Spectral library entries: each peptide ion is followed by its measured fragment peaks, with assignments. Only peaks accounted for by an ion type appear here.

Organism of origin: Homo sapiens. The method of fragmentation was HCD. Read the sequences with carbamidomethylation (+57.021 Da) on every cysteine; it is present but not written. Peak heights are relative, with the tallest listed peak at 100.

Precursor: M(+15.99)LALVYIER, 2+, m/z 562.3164
	136.076 / 5 (Imm-Y)
	157.134 / 2 (int(LA-28))
	175.120 / 14 (y1)
	185.129 / 3 (int(LA))
	185.165 / 2 (int(LV-28))
	197.129 / 8 (b2-64)
	213.160 / 2 (int(LV))
	233.133 / 67 (a2)
	261.128 / 47 (b2)
	268.166 / 10 (b3-64)
	284.197 / 3 (int(ALV))
	287.136 / 3 (y2-17)
	304.165 / 5 (y2)
	314.154 / 3 (b3-18)
	332.165 / 43 (b3)
	376.225 / 2 (int(LVY))
	381.251 / 2 (b4-64)
	400.221 / 2 (y3-17)
	417.248 / 9 (y3)
	445.250 / 6 (b4)
	447.262 / 2 (int(ALVY))
	530.316 / 12 (p-64^2)
	553.800 / 2 (p-17^2)
	580.312 / 44 (y4)
	662.353 / 2 (y5-17)
	679.380 / 49 (y5)
	792.465 / 69 (y6)
	863.502 / 100 (y7)
	976.587 / 12 (y8)
Est. probability: 0.99

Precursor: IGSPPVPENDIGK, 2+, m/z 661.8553
	129.104 / 3 (y1-18)
	130.087 / 2 (y1-17)
	147.114 / 3 (y1)
	157.099 / 5 (int(SP-28))
	167.083 / 2 (int(SP-18))
	169.135 / 3 (int(PV-28))
	171.115 / 7 (b2)
	185.094 / 4 (int(SP))
	197.130 / 3 (int(PV))
	204.136 / 6 (y2)
	258.148 / 4 (b3)
	294.184 / 7 (int(PPV))
	317.222 / 8 (y3)
	355.202 / 3 (b4)
	381.217 / 3 (int(SPPV))
	386.699 / 2 (y7^2)
	456.179 / 4 (int(PEND))
	484.761 / 4 (y9^2)
	533.287 / 100 (y10^2)
	546.292 / 2 (y5)
	551.323 / 5 (b6)
	567.798 / 5 (y11-18^2)
	576.802 / 2 (y11^2)
	675.337 / 6 (y6)
	755.370 / 2 (y7-17)
	772.390 / 48 (y7)
	871.462 / 7 (y8)
	968.513 / 28 (y9)
	1065.567 / 11 (y10)
	1209.622 / 3 (y12)
Est. probability: 0.99

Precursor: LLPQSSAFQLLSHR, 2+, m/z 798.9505
	120.082 / 2 (Imm-F)
	175.120 / 9 (y1)
	198.125 / 7 (int(PQ-28))
	199.182 / 12 (a2)
	226.120 / 31 (int(PQ))
	227.177 / 4 (b2)
	295.143 / 2 (int(PQS-18))
	312.181 / 5 (y2)
	313.153 / 11 (int(PQS))
	399.213 / 19 (y3)
	471.222 / 3 (int(PQSSA))
	512.299 / 9 (y4)
	573.315 / 5 (y10^2)
	618.294 / 2 (int(PQSSAF))
	625.384 / 9 (y5)
	628.336 / 4 (y11-18^2)
	628.831 / 7 (y11-17^2)
	637.341 / 6 (y11^2)
	676.862 / 11 (y12-18^2)
	677.361 / 11 (y12-17^2)
	685.868 / 100 (y12^2)
	735.430 / 1 (y6-18)
	742.409 / 5 (y13^2)
	753.442 / 11 (y6)
	900.511 / 18 (y7)
	971.550 / 10 (y8)
	1041.562 / 1 (y9-17)
	1058.583 / 14 (y9)
	1127.605 / 2 (y10-18)
	1128.598 / 2 (y10-17)
	1145.616 / 47 (y10)
	1256.653 / 2 (y11-17)
	1273.674 / 6 (y11)
	1370.729 / 16 (y12)
Est. probability: 0.99

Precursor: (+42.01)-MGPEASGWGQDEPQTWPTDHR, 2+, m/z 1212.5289
	155.083 / 4 (int(GP))
	175.120 / 14 (y1)
	227.104 / 7 (int(PE))
	284.126 / 21 (int(GPE))
	294.170 / 3 (y2-18)
	298.143 / 7 (int(PEA))
	312.180 / 62 (y2)
	328.136 / 4 (b3)
	355.165 / 10 (int(EPQ))
	427.208 / 3 (y3)
	439.170 / 3 (b4-18)
	442.196 / 6 (int(PEASG))
	457.178 / 24 (b4)
	510.208 / 3 (b5-18)
	528.214 / 25 (b5)
	597.238 / 6 (b6-18)
	607.299 / 4 (y5-18)
	608.287 / 4 (y5-17)
	615.251 / 7 (b6)
	625.310 / 100 (y5)
	654.259 / 11 (b7-18)
	811.390 / 27 (y6)
	858.349 / 7 (b8)
	905.405 / 4 (y15^2)
	912.440 / 13 (y7)
	915.381 / 3 (b9)
	948.927 / 5 (y16^2)
	984.438 / 5 (y17^2)
	1097.485 / 6 (y19^2)
	1116.999 / 3 (y20-18^2)
	1126.008 / 14 (y20^2)
	1137.552 / 41 (y9)
	1203.512 / 7 (p-18^2)
	1204.023 / 15 (p-17^2)
	1248.592 / 4 (y10-18)
	1266.595 / 16 (y10)
	1381.622 / 8 (y11)
	1566.712 / 15 (y13)
	1752.780 / 3 (y14)
	1809.797 / 4 (y15)
	1896.865 / 6 (y16)
Est. probability: 0.99